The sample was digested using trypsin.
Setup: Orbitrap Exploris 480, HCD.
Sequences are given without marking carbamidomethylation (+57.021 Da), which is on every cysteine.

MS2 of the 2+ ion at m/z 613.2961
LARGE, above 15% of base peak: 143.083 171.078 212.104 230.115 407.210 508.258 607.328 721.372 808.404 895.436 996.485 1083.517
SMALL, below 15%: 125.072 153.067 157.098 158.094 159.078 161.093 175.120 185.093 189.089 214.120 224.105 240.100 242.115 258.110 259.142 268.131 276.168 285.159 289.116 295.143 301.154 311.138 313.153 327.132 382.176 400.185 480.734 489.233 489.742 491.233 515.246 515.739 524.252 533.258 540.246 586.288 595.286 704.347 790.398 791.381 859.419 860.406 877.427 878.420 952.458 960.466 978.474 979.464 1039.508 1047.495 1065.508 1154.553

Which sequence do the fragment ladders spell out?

Precursor: m/z 613.2961; charge: 2+; neutral mass: 1224.578 Da.

Beginning at water plus a proton (19.018), read the y ions from the C-terminus:
y1 175.120: +156.102 = R
y? 808.404: +633.284 = unidentified residues
y? 895.436: +87.032 = S
y? 996.485: +101.049 = T
y? 1083.517: +87.032 = S
y? 1154.553: +71.036 = A
The whole peptide (MH+) lies 71.03 above the last y ion, matching A

b fragments, read from the N-terminus, starting with one proton (1.007):
b2 143.083: +142.076 = possibly A + A
b3 230.115: +87.032 = S
b? 489.233: +259.118 = a gap, perhaps C(+57.02) + V, or K + M, or M + Q

The complement of y 808.404 lies 71.04 from b 489.233: A
The complement of y 175.120 lies 562.24 from b 489.233: unidentified residues

Result: AASTSA[gap 562.24]R, incomplete where a mass is shown.

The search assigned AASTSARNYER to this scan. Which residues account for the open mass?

562.24: RNYE, 562.250 by calculation
Its calculated mass is 1224.585 Da, and the precursor gives 1224.578.

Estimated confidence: strong
Fragment assignments: y7 (895.436), y6 (808.404), b2 (143.083), y9 (1083.517), y8 (996.485), int ST-H2O (171.078), b3-H2O (212.104), b3 (230.115), int ST (189.089), int ST-CO (161.093), y1 (175.120), b4-H2O (313.153), y7-H2O (877.427), int AS (159.078), y7-NH3 (878.420), y6-NH3 (791.381), y9-H2O (1065.508), y8-H2O (978.474), y10 (1154.553), y6-H2O (790.398), y8-NH3 (979.464), b5-H2O (400.185), y9-H2O^2+ (533.258), y8-H2O^2+ (489.742), b6 (489.233), b2-H2O (125.072), y1-NH3 (158.094)